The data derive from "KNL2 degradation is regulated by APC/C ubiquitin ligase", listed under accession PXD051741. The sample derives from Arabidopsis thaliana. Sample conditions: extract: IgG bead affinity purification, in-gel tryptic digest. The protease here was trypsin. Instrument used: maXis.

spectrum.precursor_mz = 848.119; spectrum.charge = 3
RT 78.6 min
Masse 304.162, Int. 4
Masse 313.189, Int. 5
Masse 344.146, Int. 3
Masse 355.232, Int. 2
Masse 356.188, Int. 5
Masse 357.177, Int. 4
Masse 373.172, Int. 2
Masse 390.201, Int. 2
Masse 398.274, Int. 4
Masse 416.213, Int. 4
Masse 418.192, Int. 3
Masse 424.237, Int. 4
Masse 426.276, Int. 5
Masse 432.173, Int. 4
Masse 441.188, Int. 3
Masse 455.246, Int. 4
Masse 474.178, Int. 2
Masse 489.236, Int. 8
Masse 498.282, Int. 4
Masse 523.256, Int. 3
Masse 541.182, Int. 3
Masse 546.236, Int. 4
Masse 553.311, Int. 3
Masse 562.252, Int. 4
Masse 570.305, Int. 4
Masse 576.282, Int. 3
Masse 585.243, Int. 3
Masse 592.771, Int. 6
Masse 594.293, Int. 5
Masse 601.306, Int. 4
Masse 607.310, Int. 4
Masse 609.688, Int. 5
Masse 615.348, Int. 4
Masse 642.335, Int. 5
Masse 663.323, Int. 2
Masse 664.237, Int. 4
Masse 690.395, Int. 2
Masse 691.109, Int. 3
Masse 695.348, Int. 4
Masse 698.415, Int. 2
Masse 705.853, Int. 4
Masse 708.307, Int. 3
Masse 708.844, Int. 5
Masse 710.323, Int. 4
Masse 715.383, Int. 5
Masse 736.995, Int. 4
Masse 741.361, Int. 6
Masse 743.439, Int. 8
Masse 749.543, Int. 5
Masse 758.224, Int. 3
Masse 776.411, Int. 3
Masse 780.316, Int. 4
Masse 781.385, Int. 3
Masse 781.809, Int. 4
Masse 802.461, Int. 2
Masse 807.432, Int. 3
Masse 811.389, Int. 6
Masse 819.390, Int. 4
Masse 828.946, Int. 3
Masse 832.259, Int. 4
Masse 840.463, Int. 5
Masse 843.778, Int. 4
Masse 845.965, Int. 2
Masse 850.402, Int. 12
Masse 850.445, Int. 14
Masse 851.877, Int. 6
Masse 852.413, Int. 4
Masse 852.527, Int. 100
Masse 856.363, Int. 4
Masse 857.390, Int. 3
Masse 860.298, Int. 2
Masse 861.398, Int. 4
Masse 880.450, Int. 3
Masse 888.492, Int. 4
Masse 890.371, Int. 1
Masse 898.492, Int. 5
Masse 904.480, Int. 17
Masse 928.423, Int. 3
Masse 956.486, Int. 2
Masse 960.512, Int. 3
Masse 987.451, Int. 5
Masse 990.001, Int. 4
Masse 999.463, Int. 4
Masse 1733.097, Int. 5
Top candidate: VVNIPNSMTVLDELLPISIEM(ox)AK (probable, 90%)
From protein: Trifunctional UDP-glucose 4,6-dehydratase/UDP-4-keto-6-deoxy-D-glucose 3,5-epimerase/UDP-4-keto-L-rhamnose-reductase RHM1 (RHM1, Q9SYM5) | Protein positions: 562-584 | Taxon: Arabidopsis thaliana
Annotated peaks:
y5 607.310
y5^2 304.162
y7 807.432
y8 904.480
b3 313.189
b4 426.276
b9 956.486